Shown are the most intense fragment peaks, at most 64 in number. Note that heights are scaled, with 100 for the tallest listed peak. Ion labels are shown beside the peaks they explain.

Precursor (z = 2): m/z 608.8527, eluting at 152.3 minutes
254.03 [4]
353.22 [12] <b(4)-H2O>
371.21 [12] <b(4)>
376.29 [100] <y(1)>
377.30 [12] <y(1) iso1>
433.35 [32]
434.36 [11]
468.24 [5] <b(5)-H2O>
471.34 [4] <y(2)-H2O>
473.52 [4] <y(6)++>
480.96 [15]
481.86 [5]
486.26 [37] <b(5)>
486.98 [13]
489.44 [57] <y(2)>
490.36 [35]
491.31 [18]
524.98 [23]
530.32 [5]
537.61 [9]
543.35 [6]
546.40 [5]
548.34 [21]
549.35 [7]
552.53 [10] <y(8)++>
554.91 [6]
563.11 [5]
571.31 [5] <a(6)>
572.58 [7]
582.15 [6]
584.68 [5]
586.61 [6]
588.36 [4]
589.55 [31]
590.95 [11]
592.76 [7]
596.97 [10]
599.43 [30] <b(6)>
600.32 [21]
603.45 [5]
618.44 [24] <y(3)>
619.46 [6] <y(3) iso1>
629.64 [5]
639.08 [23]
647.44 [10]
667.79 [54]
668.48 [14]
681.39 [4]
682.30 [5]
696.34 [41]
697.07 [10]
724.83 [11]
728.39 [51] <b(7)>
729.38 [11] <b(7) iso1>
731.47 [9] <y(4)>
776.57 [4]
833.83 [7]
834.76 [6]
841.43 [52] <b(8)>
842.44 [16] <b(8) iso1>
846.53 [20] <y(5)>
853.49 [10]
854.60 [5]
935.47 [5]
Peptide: [Acetyl]-AASVDLELK[TMT6plex]
Confidence in the match: 0.99
Calculated monoisotopic mass: 1215.6914 Da
Precursor mass error: -0.4 ppm
Cleavages seen: 7 of 8
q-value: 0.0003
Protein: Prefoldin subunit 1 (Pfdn1, Q9CWM4)
Species: Mus musculus
Observed mass: 1215.691 Da

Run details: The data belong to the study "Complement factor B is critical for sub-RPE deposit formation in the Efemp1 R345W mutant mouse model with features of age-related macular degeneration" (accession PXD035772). Source species: Mus musculus. The enzyme used for digestion was trypsin. Tandem mass spectra were obtained on Orbitrap Fusion Lumos by means of CID fragmentation. Low-resolution MS/MS; allow 0.5 m/z on fragment masses.